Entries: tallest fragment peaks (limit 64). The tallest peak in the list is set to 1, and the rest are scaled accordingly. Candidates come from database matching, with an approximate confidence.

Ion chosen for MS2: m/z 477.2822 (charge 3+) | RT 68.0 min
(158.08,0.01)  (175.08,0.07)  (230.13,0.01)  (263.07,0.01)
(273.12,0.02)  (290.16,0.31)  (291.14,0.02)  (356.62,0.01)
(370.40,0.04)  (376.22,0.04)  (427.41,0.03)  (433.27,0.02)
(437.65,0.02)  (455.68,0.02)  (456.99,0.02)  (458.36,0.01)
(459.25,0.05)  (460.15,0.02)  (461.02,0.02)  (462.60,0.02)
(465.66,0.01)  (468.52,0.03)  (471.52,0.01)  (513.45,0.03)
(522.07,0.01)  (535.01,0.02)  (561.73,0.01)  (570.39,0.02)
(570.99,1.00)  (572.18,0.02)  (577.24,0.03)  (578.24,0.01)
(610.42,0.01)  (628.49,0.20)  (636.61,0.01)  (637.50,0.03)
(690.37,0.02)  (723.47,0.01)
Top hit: (tmt)-RQLLLTADDR
Confidence: confident, 99%
Monoisotopic mass: 1428.8252 Da
Mass error: -0.3 ppm
Cleavages seen: 5 of 9
Peptide ends: one end was not made by the enzyme
Explained peaks:
175.08  y1
290.16  y2
577.24  y5
690.37  y6
427.41  b5++
513.45  b7++
570.99  b8++
628.49  b9++

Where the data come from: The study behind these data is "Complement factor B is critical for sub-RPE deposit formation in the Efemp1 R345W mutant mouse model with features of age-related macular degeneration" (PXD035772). Organism(s): Mus musculus. The digest was prepared with trypsin. Note that the data were acquired on Orbitrap Fusion Lumos with CID fragmentation. Fragment tolerance: 0.5 m/z.